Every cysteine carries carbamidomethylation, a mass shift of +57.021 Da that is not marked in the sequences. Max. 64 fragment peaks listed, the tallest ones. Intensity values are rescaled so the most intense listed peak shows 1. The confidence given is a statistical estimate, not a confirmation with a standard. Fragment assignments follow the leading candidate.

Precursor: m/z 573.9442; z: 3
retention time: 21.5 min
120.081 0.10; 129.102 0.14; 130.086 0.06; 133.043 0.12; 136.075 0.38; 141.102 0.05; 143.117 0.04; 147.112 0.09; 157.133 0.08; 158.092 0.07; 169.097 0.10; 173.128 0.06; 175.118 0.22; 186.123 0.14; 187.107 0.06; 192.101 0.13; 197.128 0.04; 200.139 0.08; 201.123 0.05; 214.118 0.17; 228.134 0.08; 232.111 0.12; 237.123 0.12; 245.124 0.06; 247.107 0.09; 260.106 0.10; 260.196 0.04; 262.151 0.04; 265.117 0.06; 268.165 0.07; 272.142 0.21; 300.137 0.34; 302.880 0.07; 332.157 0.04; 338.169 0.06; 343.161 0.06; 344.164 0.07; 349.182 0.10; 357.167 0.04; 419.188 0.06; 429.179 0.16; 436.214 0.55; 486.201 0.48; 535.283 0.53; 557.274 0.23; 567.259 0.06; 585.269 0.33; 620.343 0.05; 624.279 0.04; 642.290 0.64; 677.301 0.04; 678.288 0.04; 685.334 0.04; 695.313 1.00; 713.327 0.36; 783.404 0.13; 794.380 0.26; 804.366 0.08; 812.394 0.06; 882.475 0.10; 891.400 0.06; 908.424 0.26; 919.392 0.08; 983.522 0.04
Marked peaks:
133.043	C(cam) immonium
158.092	y(1)-NH3
169.097	VS-H2O internal
175.118	y(1)
186.123	VN-CO internal
187.107	VS internal
214.118	VN internal
228.134	VGA internal
232.111	VC-CO internal
245.124	y(2)-NH3
260.106	VC internal
262.151	y(2)
272.142	a(2)
300.137	b(2)
332.157	y(3)-NH3
343.161	EGVG internal
349.182	y(3)
419.188	y(4)-NH3
429.179	b(3)
436.214	y(4)
486.201	b(4)
535.283	y(5)
557.274	a(5)
567.259	b(5)-H2O
585.269	b(5)
624.279	b(6)-H2O
642.290	b(6)
677.301	y(6)-H2O
678.288	y(6)-NH3
685.334	a(7)
695.313	y(6)
713.327	b(7)
794.380	y(7)
812.394	b(8)
891.400	y(8)-NH3
908.424	y(8)
Peptide call: [Delta:H(2)C(2)]-LCEGVGAVNVCVSSSR
Estimated confidence: 90%
Next best: none
Modifications: an acetaldehyde adduct on the N-terminus | Theoretical neutral mass: 1718.8080 Da | Error: +1.6 ppm | Share of listed intensity explained: 75% | Order not shown by the fragments: L1-C2

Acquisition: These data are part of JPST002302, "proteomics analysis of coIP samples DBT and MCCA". The sample was prepared from Mus musculus. Proteins were cut into peptides with trypsin. The mass spectrometer used was Q Exactive, with HCD as the fragmentation method.